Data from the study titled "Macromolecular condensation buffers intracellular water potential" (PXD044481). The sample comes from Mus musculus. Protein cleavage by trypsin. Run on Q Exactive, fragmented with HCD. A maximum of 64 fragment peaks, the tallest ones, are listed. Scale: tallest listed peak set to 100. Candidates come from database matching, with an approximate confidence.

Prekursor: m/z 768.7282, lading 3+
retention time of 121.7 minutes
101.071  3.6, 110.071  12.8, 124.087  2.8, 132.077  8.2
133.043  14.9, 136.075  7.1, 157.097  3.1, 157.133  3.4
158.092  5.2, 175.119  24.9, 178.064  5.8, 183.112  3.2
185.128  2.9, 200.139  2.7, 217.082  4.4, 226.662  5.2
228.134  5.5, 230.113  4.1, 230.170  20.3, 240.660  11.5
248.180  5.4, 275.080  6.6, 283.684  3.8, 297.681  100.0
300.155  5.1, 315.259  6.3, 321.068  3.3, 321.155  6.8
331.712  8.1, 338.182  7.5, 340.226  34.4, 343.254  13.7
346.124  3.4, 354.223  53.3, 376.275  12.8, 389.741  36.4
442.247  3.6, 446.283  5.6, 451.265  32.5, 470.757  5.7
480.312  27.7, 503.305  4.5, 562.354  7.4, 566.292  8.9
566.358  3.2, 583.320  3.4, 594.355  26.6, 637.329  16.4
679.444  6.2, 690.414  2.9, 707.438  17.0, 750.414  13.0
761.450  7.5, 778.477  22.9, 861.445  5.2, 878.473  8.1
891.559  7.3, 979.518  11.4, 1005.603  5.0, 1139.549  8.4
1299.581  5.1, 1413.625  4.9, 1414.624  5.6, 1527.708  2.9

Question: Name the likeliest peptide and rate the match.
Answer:
1) (+229.16)-IHNLALNC(+57.02)C(+57.02)TQLADLYR (confidence 99%)

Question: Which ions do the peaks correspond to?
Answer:
  101.071 imm Q
  110.071 imm H
  133.043 imm C(cam)
  136.075 imm Y
  157.133 int LA-CO
  158.092 y1-NH3+
  175.119 y1+
  185.128 int LA
  200.139 int NL-CO
  228.134 int NL
  230.113 int TQ
  230.170 intact tag
  240.660 b2++
  275.080 int NC(+57.02)
  297.681 b3++
  300.155 int LAD
  315.259 a1+
  321.068 int C(+57.02)C(+57.02)
  321.155 y2-NH3+
  338.182 y2+
  343.254 b1+
  354.223 b4++
  389.741 b5++
  446.283 b6++
  451.265 y3+
  480.312 b2+
  503.305 b7++
  566.292 y4+
  566.358 a3+
  583.320 b8++
  594.355 b3+
  637.329 y5+
  679.444 a4+
  690.414 b4-NH3+
  707.438 b4+
  750.414 y6+
  761.450 b5-NH3+
  778.477 b5+
  861.445 y7-NH3+
  878.473 y7+
  891.559 b6+
  979.518 y8+
  1005.603 b7+
  1139.549 y9+
  1299.581 y10+
  1413.625 y11+
  1414.624 y11+ iso1

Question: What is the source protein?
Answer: SEC24 homolog C, COPII coat complex component (Sec24c, G3X972), residues 826 to 842.